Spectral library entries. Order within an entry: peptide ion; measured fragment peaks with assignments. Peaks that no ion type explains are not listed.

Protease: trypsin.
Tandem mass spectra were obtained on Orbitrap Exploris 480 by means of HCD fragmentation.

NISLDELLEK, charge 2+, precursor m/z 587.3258
(129.1032, 99) (y1-H2O);(147.1144, 32) (y1);(200.1405, 999) (a2);(228.1362, 176) (b2);(245.0790, 31) (internal DE);
(258.1469, 23) (y2-H2O);(276.1568, 38) (y2);(297.1580, 47) (b3-H2O);(315.1689, 36) (b3);(316.1526, 28) (internal SLD);
(358.1646, 68) (internal LDE);(389.2434, 97) (y3);(445.1947, 57) (internal SLDE);(471.2498, 25) (internal LDEL);(502.3254, 54) (y4);
(631.3715, 51) (y5);(746.3958, 122) (y6);(859.4870, 109) (y7);(928.4990, 28) (y8-H2O);(946.5169, 805) (y8)
Chance of being right: 0.99

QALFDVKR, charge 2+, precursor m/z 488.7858
(101.0716, 88) (a1);(120.0814, 651) (imm. F);(172.1092, 100) (a2);(175.1204, 300) (y1);(182.0932, 193) (b2-H2O);
(200.1046, 96) (b2);(295.1770, 49) (b3-H2O);(303.2160, 114) (y2);(313.1904, 63) (b3);(332.6951, 164) (y5++);
(389.2352, 146) (y6++);(402.2835, 241) (y3);(479.7800, 999) (precursor-H2O++);(480.2757, 905) (precursor-NH3++);(517.3126, 430) (y4);
(557.2758, 92) (b5-H2O);(664.3814, 534) (y5);(777.4650, 539) (y6)
Chance of being right: 0.99